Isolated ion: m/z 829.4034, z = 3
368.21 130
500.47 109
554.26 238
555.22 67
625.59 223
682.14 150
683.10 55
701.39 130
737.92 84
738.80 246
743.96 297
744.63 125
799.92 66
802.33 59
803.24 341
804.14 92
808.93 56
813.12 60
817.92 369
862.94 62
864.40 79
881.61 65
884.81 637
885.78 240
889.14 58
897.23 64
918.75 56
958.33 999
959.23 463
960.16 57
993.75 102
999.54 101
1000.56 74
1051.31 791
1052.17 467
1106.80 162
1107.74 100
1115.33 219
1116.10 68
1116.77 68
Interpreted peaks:
mz,ion
625.59,y10++
682.14,y11++ +L
738.80,y12++ +I
803.24,y13++ +E
884.81,y14++ +Y
958.33,y15++ +F
993.75,y16++ +A
1051.31,y17++ +N
1115.33,y18++ +Q
881.61,b7
368.21,b3-H2O
554.26,b5-NH3
864.40,b7-NH3
701.39,y17+++ or b6-NH3
743.96,b12++ or y18+++
555.22,b5-NH3 13C
Top hit: EQQNAFYEILHLPNLN(+0.98)EEQR
ID confidence: low, 40%
Not ruled out: EQQNAFYEILHLPN(+0.98)LNEEQR (very low, 30%); EQQN(+0.98)AFYEILHLPNLNEEQR (very low, 10%); EQQNAFYEILHLPNLNEEQ(+0.98)R (very low, 5%)
These differ only in where the modification sits.
Protein match: Immunoglobulin G-binding protein A (spa, P38507); Precursor neutral mass: 2485.188 Da

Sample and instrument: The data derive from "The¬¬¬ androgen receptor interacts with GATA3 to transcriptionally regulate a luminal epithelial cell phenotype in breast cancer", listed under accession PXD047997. Sample species: Homo sapiens. Conditions of this sample: material: breast cancer cell line chromatin; extract: chromatin immunoprecipitation (RIME). Cleaved with trypsin. Which instrument and fragmentation? LTQ Orbitrap Velos and CID. Low-resolution MS/MS; allow 0.5 m/z on fragment masses.